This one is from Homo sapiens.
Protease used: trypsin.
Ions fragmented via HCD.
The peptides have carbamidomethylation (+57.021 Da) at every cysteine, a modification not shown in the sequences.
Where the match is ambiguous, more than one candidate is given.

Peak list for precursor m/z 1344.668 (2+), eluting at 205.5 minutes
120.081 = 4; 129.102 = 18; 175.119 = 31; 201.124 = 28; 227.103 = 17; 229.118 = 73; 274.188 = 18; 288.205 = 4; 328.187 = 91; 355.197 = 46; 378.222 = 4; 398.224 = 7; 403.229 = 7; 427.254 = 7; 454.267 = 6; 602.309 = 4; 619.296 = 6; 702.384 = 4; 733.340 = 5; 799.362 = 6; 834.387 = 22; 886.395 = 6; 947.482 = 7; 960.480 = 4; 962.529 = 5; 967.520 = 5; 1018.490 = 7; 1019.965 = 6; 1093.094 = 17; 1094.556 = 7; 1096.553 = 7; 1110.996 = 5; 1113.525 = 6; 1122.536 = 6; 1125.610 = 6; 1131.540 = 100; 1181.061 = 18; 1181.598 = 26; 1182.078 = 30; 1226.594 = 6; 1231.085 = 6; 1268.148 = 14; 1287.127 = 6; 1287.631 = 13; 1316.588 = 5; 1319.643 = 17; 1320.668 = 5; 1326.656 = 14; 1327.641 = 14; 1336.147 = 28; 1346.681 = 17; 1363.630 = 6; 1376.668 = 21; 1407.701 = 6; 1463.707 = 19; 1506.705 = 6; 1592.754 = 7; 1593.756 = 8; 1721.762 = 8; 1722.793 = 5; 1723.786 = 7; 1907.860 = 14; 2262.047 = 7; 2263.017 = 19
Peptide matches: {"DLVVPEKWEESGPQFITNSEEVR": "99%"}
Calculated monoisotopic mass: 2687.3079 Da
Bonds covered: 19 of 22
Protein match: Mitotic spindle assembly checkpoint protein MAD2A (MAD2L1, Q13257)
Residues: 160-182
Taxon: Homo sapiens
Residues whose order the peaks leave open: P5-E6, P13-Q14, S19-E20
Assignments:
120.081 = 4 = imm(F); 129.102 = 18 = n/a; 175.119 = 31 = y1; 201.124 = 28 = a2; 227.103 = 17 = int. PE; 229.118 = 73 = b2; 274.188 = 18 = y2; 288.205 = 4 = n/a; 328.187 = 91 = b3; 355.197 = 46 = int. PEK; 378.222 = 4 = n/a; 398.224 = 7 = n/a; 403.229 = 7 = y3; 427.254 = 7 = b4; 454.267 = 6 = int. VPEK; 602.309 = 4 = n/a; 619.296 = 6 = y5; 702.384 = 4 = n/a; 733.340 = 5 = y6; 799.362 = 6 = int. PEKWEE; 834.387 = 22 = y7; 886.395 = 6 = n/a; 947.482 = 7 = y8; 960.480 = 4 = n/a; 962.529 = 5 = n/a; 967.520 = 5 = b8; 1018.490 = 7 = y17^2; 1019.965 = 6 = n/a; 1093.094 = 17 = n/a; 1094.556 = 7 = y9; 1096.553 = 7 = b9; 1110.996 = 5 = n/a; 1113.525 = 6 = n/a; 1122.536 = 6 = y19-H2O^2; 1125.610 = 6 = n/a; 1131.540 = 100 = y19^2; 1181.061 = 18 = y20^2; 1181.598 = 26 = n/a; 1182.078 = 30 = n/a; 1226.594 = 6 = n/a; 1231.085 = 6 = n/a; 1268.148 = 14 = n/a; 1287.127 = 6 = y22^2; 1287.631 = 13 = y22^2 iso1; 1316.588 = 5 = n/a; 1319.643 = 17 = y11; 1320.668 = 5 = n/a; 1326.656 = 14 = n/a; 1327.641 = 14 = n/a; 1336.147 = 28 = precursor-NH3^2; 1346.681 = 17 = n/a; 1363.630 = 6 = n/a; 1376.668 = 21 = y12; 1407.701 = 6 = n/a; 1463.707 = 19 = y13; 1506.705 = 6 = n/a; 1592.754 = 7 = y14; 1593.756 = 8 = y14 iso1; 1721.762 = 8 = n/a; 1722.793 = 5 = n/a; 1723.786 = 7 = n/a; 1907.860 = 14 = y16; 2262.047 = 7 = y19; 2263.017 = 19 = n/a